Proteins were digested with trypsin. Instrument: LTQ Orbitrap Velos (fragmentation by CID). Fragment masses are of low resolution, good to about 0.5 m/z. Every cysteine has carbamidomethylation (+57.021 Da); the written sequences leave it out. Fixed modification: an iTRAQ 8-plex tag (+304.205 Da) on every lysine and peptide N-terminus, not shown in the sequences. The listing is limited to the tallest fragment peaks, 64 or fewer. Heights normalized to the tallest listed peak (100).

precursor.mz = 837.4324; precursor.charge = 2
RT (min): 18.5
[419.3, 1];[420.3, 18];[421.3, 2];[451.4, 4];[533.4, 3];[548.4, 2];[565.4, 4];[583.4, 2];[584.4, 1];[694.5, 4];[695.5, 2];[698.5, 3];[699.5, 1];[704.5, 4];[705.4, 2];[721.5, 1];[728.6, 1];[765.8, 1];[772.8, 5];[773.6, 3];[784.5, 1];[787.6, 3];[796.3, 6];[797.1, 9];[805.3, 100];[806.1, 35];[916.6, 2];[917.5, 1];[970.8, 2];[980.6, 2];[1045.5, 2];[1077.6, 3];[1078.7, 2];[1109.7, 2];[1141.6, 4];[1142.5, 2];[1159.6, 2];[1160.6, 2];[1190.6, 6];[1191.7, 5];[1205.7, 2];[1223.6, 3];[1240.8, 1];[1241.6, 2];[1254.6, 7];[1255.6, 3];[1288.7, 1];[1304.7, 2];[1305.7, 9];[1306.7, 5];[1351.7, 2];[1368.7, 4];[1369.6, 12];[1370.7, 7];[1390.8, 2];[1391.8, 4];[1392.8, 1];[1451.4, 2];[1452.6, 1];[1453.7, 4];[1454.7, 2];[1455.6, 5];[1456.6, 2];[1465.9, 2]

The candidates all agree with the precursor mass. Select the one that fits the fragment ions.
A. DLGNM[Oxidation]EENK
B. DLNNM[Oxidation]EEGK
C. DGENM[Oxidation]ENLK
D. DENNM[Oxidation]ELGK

A, namely DLGNM[Oxidation]EENK.

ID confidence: 99%
Annotation: {"420.3": "b1", "1254.6": "y8", "704.5": "b4", "694.5": "y3", "565.4": "y2", "451.4": "y1", "1141.6": "y7", "1255.6": "y8 isotope", "533.4": "b2", "1223.6": "b8", "1109.7": "b7", "980.6": "b6", "548.4": "y2-NH3", "421.3": "b1 isotope", "1142.5": "y7 isotope", "705.4": "b4 isotope", "695.5": "y3 isotope"}